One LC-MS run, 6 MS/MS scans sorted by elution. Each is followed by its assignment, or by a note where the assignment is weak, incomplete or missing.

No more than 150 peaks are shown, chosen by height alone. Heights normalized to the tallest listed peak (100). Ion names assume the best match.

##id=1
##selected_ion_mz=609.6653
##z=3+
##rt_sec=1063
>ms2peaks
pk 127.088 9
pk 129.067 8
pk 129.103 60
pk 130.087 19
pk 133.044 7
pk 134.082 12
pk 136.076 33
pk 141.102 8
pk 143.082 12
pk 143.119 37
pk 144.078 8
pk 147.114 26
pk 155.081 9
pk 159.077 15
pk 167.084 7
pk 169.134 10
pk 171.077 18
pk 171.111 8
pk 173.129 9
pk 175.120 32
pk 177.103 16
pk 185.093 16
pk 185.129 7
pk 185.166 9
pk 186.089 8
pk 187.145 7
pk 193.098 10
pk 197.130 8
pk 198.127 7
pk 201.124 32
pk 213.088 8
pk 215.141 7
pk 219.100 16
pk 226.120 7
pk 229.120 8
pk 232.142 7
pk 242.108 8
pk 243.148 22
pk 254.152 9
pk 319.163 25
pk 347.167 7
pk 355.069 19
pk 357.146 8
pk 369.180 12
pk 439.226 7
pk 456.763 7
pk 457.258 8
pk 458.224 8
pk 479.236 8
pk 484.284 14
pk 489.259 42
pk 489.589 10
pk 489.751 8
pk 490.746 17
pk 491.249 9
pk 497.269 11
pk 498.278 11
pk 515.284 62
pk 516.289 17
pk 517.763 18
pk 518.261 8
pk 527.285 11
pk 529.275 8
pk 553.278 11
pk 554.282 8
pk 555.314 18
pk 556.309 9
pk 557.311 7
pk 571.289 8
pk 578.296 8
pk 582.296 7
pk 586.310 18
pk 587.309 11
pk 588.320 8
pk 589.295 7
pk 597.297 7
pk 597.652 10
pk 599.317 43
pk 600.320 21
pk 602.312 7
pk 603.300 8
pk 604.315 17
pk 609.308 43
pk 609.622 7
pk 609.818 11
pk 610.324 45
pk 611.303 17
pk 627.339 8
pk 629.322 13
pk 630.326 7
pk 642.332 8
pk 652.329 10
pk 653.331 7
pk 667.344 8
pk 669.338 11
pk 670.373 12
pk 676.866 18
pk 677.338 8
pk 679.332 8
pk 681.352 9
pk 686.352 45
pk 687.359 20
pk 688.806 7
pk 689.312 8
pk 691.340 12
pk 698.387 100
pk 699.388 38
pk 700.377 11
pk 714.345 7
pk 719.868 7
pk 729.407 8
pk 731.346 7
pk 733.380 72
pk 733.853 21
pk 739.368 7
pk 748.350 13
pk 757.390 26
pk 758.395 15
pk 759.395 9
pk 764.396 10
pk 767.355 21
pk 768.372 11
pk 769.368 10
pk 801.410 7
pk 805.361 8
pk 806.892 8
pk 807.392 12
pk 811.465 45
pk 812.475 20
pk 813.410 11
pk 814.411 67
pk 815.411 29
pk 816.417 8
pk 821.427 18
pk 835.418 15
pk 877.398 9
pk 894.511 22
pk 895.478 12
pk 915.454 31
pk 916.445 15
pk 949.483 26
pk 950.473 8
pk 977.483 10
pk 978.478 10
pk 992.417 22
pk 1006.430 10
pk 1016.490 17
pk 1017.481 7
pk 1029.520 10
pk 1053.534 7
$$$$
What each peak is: 147.114 -> y1 +K; 319.163 -> y3 +GD; 515.284 -> y5 +PV; 629.322 -> y6 +N; 686.352 -> y7 +G; 757.390 -> y8 +A; 814.411 -> y9 +G; 915.454 -> y10 +T; 458.224 -> y10++; 1016.490 -> y11 +T; 143.082 -> b2 +AA; 484.284 -> b5 +QK(+14.02)A; 599.317 -> b6 +D; 698.387 -> b7 +V; 811.465 -> b8 +L; 456.763 -> b9++ +T; 129.103 -> y1-H2O; 130.087 -> y1-NH3; 497.269 -> y5-H2O; 611.303 -> y6-H2O; 739.368 -> y8-H2O; 198.127 -> b4-H2O++; 582.296 -> b6-NH3; 681.352 -> b7-NH3; 894.511 -> b9-H2O; 895.478 -> b9-NH3; 498.278 -> b10-H2O++; 527.285 -> b11-NH3++; 243.148 -> a3; 186.089 -> internal GAG; 254.152 -> internal PVG; 369.180 -> internal PVGD; 516.289 -> y5 13C; 600.320 -> b6 13C; 630.326 -> y6 13C; 687.359 -> y7 13C; 699.388 -> b7 13C; 758.395 -> y8 13C; 759.395 -> y8 13C2; 812.475 -> b8 13C; 815.411 -> y9 13C; 816.417 -> y9 13C2
Sequences that fit: {"AAQK(+14.02)ADVLTTGAGNPVGDK": 0.80, "AAQKAD(+14.02)VLTTGAGNPVGDK": 0.05}
These differ only in where the modification sits.

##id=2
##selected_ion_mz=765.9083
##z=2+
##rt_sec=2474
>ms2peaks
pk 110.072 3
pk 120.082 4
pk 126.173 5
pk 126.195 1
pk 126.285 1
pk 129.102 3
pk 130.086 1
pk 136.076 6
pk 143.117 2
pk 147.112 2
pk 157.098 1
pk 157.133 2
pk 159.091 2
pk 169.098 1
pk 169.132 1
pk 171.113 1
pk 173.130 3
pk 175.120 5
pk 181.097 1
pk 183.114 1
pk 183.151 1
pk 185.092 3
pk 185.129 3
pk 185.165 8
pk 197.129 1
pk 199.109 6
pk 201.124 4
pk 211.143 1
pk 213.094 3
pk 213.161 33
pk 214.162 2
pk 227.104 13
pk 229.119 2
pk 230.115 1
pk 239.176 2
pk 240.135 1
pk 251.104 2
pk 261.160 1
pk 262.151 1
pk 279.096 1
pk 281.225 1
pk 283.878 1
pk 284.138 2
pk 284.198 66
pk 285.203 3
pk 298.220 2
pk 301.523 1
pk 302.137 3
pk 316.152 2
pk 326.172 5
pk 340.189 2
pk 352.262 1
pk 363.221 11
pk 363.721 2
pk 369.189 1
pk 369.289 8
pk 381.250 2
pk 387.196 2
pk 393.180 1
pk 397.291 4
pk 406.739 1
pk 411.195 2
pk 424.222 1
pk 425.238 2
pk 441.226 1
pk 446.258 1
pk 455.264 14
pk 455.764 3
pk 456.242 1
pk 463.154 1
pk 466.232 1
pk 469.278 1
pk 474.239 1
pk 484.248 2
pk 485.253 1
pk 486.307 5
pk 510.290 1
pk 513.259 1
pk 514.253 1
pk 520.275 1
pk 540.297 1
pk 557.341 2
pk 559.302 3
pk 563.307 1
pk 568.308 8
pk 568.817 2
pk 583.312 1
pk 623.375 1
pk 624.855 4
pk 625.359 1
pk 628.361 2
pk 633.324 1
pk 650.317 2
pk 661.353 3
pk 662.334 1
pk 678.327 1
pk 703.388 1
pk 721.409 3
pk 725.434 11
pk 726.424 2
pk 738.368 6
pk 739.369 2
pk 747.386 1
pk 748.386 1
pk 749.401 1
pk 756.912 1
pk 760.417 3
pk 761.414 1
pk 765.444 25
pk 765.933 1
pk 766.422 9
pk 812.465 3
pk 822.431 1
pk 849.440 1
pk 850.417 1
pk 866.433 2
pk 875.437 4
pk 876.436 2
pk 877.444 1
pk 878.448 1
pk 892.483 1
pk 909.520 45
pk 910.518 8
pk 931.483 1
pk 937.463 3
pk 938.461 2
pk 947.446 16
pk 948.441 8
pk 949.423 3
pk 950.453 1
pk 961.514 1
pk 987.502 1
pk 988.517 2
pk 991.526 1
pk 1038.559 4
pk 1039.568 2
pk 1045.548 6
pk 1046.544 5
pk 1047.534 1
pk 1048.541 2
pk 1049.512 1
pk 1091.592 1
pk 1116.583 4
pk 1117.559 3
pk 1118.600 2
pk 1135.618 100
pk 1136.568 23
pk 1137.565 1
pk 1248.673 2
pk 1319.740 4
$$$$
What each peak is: 175.120 -> y1 +R; 262.151 -> y2 +S; 661.353 -> y5 +GWK(+27.99); 760.417 -> y6 +V; 875.437 -> y7 +D; 988.517 -> y8 +L; 1045.548 -> y9 +G; 1116.583 -> y10 +A; 302.137 -> b3 +VSD; 169.098 -> b2-H2O; 756.912 -> p-H2O++; 159.091 -> Imm-W; 761.414 -> y6 13C; 876.436 -> y7 13C; 877.444 -> y7 13C2; 1046.544 -> y9 13C
Sequences that fit: {"VSDLAGLDVGWK(+27.99)SR": 0.40}

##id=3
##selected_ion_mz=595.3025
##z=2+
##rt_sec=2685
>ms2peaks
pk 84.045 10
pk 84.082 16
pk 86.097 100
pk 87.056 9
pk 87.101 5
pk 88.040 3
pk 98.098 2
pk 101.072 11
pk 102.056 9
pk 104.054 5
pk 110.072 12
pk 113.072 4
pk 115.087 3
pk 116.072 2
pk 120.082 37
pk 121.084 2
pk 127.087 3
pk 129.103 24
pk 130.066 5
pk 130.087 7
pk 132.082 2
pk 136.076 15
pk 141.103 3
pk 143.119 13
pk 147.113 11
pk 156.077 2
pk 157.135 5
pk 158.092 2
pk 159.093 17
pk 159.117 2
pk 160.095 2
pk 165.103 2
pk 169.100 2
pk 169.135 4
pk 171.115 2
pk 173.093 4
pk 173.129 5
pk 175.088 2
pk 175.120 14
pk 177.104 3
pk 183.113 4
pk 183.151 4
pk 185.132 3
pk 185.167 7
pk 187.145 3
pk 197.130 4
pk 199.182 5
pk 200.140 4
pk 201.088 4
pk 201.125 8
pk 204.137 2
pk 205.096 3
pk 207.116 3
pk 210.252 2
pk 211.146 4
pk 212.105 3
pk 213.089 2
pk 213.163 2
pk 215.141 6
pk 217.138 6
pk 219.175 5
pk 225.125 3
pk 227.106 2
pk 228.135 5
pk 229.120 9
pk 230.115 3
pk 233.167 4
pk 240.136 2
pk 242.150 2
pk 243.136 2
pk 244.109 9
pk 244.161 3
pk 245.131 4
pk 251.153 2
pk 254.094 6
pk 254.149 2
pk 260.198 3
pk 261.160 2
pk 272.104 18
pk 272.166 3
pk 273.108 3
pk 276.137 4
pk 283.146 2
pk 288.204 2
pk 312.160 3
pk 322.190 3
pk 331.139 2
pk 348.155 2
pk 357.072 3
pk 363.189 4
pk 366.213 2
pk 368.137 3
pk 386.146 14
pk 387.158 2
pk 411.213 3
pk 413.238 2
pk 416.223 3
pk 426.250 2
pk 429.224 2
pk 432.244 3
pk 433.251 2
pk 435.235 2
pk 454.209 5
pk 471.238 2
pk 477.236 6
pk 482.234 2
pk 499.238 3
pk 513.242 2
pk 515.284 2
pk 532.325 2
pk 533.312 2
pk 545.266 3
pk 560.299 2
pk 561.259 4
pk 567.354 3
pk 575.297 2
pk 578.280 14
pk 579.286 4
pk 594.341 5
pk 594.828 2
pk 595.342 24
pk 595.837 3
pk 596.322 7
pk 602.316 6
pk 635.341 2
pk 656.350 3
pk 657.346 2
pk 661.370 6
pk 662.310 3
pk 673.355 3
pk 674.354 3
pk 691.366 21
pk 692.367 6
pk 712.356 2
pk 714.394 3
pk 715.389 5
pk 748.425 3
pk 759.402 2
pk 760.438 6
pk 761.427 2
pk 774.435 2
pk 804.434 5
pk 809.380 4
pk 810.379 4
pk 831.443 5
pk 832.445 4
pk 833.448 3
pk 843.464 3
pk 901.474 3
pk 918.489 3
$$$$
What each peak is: 147.113 -> y1 +K; 363.189 -> y3 +SE; 477.236 -> y4 +N; 578.280 -> y5 +T; 691.366 -> y6 +L; 804.434 -> y7 +I; 918.489 -> y8 +N; 272.104 -> b2 +(+27.99)-GW; 386.146 -> b3 +N; 499.238 -> b4 +I; 129.103 -> y1-H2O; 130.087 -> y1-NH3; 561.259 -> y5-NH3; 673.355 -> y6-H2O; 901.474 -> y8-NH3; 254.094 -> b2-H2O; 368.137 -> b3-H2O; 244.109 -> a2; 471.238 -> a4; 84.045 -> Imm-E-H2O; 84.082 -> Imm-K-NH3; 86.097 -> Imm-L/I; 87.056 -> Imm-N; 102.056 -> Imm-E; 159.093 -> Imm-W; 87.101 -> Imm-L/I 13C; 160.095 -> Imm-W 13C; 273.108 -> b2 13C; 579.286 -> y5 13C; 692.367 -> y6 13C
Sequences that fit: {"(+27.99)-GWNILTNSEK": 0.85}
Chemical formula: C52H80N14O18
Order taken from the database: G1-W2, S8-E9

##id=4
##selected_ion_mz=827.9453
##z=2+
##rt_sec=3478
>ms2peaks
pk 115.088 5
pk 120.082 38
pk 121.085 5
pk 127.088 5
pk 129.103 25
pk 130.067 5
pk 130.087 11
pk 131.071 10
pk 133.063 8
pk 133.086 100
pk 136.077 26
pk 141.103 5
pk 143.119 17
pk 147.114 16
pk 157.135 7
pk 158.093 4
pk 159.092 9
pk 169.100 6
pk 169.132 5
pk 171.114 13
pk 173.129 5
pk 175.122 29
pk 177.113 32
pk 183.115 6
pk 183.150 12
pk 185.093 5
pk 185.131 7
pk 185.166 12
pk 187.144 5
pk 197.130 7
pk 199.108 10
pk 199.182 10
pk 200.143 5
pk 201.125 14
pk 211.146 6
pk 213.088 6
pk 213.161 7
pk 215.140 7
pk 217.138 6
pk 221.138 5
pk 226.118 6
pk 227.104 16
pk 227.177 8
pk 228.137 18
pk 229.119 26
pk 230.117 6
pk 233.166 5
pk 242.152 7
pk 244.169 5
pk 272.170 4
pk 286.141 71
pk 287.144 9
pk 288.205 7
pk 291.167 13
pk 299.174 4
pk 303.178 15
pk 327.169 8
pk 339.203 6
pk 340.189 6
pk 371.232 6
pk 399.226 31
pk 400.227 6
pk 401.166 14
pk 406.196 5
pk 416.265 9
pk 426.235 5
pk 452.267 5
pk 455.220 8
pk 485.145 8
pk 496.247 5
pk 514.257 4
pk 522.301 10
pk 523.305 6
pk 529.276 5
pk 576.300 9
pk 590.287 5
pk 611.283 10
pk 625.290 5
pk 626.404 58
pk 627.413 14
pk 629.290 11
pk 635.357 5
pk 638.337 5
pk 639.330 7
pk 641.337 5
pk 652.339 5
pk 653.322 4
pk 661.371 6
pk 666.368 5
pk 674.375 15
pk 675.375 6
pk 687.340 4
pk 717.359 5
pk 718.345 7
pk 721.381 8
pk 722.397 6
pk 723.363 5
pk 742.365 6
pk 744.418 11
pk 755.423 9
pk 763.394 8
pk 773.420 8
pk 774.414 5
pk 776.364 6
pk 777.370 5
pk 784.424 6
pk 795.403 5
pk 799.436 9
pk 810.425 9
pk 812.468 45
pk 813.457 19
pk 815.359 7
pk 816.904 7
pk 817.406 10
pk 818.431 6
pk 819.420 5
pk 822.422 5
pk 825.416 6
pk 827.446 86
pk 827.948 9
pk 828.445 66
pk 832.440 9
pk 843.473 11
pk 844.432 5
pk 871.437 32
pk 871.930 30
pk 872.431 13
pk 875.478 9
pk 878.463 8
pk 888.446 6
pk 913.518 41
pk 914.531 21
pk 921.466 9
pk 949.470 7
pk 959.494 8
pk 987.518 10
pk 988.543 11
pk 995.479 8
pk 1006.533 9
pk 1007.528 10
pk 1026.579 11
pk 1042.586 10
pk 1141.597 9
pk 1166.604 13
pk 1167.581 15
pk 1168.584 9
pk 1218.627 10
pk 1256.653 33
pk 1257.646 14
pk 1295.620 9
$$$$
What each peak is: 175.122 -> y1 +R; 303.178 -> y2 +Q; 416.265 -> y3 +I; 626.404 -> y5 +PL; 812.468 -> y7 +GE; 913.518 -> y8 +T; 1256.653 -> y11 +DDL; 229.119 -> b2 +(+27.99)-TV; 286.141 -> b3 +G; 399.226 -> b4 +I; 514.257 -> b5 +D; 629.290 -> b6 +D; 742.365 -> b7 +L; 158.093 -> y1-NH3; 496.247 -> b5-H2O; 825.416 -> b8-H2O; 201.125 -> a2; 371.232 -> a4; 819.420 -> p-NH3++; 340.189 -> internal EPL; 287.144 -> b3 13C; 400.227 -> b4 13C; 627.413 -> y5 13C; 1257.646 -> y11 13C
Sequences that fit: {"(+27.99)-TVGIDDLTGEPLIQR": 0.85}
Chemical formula: C71H119N19O26
Order taken from the database: T1-V2, G9-E10, P11-L12

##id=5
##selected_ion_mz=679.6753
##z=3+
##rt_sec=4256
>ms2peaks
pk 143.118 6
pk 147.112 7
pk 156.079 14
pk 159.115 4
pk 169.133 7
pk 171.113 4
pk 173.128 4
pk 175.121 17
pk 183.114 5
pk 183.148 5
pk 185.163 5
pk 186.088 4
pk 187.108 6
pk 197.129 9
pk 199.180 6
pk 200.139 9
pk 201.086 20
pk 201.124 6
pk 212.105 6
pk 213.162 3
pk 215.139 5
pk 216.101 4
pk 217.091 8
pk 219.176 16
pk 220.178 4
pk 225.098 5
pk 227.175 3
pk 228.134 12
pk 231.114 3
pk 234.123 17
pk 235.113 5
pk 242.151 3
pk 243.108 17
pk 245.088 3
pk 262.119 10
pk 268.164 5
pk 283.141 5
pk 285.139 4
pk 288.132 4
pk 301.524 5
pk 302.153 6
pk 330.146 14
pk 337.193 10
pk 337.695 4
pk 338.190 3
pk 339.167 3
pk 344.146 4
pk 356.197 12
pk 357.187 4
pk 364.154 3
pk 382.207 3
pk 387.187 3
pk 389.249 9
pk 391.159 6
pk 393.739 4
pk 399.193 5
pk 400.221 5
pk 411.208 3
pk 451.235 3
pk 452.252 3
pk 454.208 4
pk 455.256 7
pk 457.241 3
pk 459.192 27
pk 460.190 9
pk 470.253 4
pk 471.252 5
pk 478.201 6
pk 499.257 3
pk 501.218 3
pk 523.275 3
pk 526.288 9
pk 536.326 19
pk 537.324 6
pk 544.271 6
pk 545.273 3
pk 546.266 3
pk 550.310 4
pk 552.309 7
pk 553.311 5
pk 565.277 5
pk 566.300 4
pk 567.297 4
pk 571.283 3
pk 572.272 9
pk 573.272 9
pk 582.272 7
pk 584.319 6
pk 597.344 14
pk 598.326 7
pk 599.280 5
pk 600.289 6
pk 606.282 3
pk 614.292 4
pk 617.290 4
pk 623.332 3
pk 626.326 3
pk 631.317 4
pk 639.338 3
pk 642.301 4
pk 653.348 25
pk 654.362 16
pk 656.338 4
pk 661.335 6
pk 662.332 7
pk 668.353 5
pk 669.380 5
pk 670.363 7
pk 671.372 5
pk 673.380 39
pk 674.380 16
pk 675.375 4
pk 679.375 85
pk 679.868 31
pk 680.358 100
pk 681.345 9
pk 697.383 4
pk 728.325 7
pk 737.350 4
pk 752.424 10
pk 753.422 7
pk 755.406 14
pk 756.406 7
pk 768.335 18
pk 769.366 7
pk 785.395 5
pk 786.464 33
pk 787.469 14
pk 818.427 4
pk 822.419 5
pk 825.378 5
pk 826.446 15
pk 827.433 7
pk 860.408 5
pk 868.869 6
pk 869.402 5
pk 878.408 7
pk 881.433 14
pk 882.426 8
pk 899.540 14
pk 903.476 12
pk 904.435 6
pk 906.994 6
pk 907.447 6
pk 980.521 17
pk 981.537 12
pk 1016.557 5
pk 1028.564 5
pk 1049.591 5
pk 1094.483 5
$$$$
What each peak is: 156.079 -> y1 +H; 243.108 -> y2 +S; 356.197 -> y3 +L; 455.256 -> y4 +V; 228.134 -> y4++; 526.288 -> y5 +A; 597.344 -> y6 +A; 755.406 -> y8 +SA; 826.446 -> y9 +A; 262.119 -> b2 +NF; 391.159 -> b3 +E; 478.201 -> b4 +S; 878.408 -> b8; 225.098 -> y2-H2O; 245.088 -> b2-NH3; 573.272 -> b5-H2O; 1094.483 -> b10-H2O; 234.123 -> a2; 756.406 -> y8 13C
Sequences that fit: {"NFESLSEAFSVASAAAVLSH": 0.99}
Chemical formula: C90H137N23O31
Order taken from the database: N1-F2, L5-A8, F9-V11, S13-A14

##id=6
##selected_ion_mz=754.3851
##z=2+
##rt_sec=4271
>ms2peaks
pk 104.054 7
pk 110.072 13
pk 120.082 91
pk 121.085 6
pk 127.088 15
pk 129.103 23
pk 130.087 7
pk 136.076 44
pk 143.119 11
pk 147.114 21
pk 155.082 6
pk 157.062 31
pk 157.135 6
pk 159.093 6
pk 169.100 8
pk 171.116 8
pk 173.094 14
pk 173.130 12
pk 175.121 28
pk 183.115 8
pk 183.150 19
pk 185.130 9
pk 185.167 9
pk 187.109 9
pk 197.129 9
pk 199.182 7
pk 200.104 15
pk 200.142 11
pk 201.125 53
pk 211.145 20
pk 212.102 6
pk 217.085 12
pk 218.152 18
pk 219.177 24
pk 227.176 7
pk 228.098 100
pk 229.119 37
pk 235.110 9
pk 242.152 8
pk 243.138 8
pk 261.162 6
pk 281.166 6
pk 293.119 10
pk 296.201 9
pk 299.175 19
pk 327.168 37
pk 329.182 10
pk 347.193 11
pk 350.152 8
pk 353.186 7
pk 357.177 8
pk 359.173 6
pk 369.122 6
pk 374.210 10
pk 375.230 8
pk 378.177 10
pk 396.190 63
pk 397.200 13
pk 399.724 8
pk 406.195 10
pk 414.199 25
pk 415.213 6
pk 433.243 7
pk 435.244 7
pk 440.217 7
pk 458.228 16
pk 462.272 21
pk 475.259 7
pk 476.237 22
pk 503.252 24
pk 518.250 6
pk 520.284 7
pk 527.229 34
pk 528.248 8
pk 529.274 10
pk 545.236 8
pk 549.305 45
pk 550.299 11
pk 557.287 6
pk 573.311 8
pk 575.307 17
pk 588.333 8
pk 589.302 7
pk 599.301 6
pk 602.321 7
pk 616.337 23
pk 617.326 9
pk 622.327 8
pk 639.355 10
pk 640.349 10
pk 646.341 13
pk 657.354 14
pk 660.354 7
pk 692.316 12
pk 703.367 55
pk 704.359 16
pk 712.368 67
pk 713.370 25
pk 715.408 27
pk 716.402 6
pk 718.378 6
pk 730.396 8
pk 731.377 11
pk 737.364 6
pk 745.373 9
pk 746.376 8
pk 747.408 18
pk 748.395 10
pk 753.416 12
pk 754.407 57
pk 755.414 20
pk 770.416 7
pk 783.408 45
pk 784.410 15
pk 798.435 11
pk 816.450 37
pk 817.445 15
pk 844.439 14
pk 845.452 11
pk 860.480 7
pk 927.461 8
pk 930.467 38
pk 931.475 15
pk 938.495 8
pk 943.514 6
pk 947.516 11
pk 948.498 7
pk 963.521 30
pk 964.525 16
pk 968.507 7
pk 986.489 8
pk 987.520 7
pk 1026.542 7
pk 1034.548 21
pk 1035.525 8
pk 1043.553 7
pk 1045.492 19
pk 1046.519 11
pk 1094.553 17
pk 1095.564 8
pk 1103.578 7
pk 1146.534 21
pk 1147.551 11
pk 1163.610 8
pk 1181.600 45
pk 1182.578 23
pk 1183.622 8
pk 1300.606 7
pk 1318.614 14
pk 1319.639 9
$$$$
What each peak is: 147.114 -> y1 +K; 218.152 -> y2 +A; 347.193 -> y3 +E; 476.237 -> y4 +E; 575.307 -> y5 +V; 646.341 -> y6 +A; 703.367 -> y7 +G; 816.450 -> y8 +L; 963.521 -> y9 +F; 1094.553 -> y10 +M; 1181.600 -> y11 +S; 157.062 -> b1 +(+27.99)-Q; 228.098 -> b2 +A; 327.168 -> b3 +V; 414.199 -> b4 +S; 545.236 -> b5 +M; 692.316 -> b6 +F; 129.103 -> y1-H2O; 130.087 -> y1-NH3; 200.142 -> y2-H2O; 201.125 -> y2-NH3; 329.182 -> y3-H2O; 458.228 -> y4-H2O; 557.287 -> y5-H2O; 798.435 -> y8-H2O; 399.724 -> y8-H2O++; 396.190 -> b4-H2O; 527.229 -> b5-H2O; 200.104 -> a2; 299.175 -> a3; 745.373 -> p-H2O++; 169.100 -> internal VS-H2O; 187.109 -> internal VS; 229.119 -> internal VE; 242.152 -> internal LGA; 261.162 -> internal FL; 357.177 -> internal GAVE; 104.054 -> Imm-M; 120.082 -> Imm-F; 121.085 -> Imm-F 13C; 964.525 -> y9 13C; 1095.564 -> y10 13C
Sequences that fit: {"(+27.99)-QAVSMFLGAVEEAK": 0.90}
Chemical formula: C66H106N16O22S
Order taken from the database: none

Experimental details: Taxonomy: Homo sapiens. The sample: material: kidney biopsy, formalin-fixed paraffin-embedded; clinical group: focal segmental glomerulosclerosis (children). The peptides come from proteins digested with trypsin. Acquisition details: instrument Q Exactive HF, fragmentation HCD.